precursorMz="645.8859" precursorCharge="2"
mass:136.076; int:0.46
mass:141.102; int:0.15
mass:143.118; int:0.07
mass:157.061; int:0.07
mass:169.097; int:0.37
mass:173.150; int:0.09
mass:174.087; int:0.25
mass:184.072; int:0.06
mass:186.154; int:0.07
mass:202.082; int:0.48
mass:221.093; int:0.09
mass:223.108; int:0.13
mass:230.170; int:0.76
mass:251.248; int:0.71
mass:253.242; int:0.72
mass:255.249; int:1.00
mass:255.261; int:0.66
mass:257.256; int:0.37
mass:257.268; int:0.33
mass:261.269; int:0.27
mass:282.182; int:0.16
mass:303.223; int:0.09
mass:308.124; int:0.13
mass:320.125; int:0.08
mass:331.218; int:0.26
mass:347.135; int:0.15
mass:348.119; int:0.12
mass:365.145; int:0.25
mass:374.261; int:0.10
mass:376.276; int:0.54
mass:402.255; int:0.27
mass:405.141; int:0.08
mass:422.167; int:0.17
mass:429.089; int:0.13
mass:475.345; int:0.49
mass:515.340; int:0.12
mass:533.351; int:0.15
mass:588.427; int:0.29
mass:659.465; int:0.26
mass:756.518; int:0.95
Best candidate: NSYGIPAIVK[+229.1629], high
Modifications: a TMT 6/10/11-plex tag on K10 | Molecular formula: C57[13C]4H100N13[15N]O16 | Calculated mass: 1289.7546 Da | Precursor mass error: +2.0 ppm | Protein: Junction plakoglobin a (A0A3Q2EG32) | Position in protein: 467-476 | Species: Cyprinodon variegatus
What each peak is:
- 136.076: imm Y
- 174.087: a2
- 184.072: b2-H2O
- 202.082: b2
- 230.170: cleaved tag
- 282.182: internal IPA
- 308.124: internal SYG
- 347.135: b3-H2O
- 348.119: b3-NH3
- 365.145: b3
- 376.276: y1
- 405.141: b4-NH3
- 422.167: b4
- 475.345: y2
- 588.427: y3
- 659.465: y4
- 756.518: y5

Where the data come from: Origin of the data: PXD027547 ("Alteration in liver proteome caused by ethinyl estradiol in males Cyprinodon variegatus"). Species of origin: Cyprinodon variegatus. Sample conditions: run type: fraction series; material: liver; sex: male; TMT mix: 5 ethinyl estradiol 100 ng/L pools and 5 solvent control (DMSO) pools; time: 7 days exposure. Enzyme: trypsin. Mass spectrometer: LTQ Orbitrap Elite.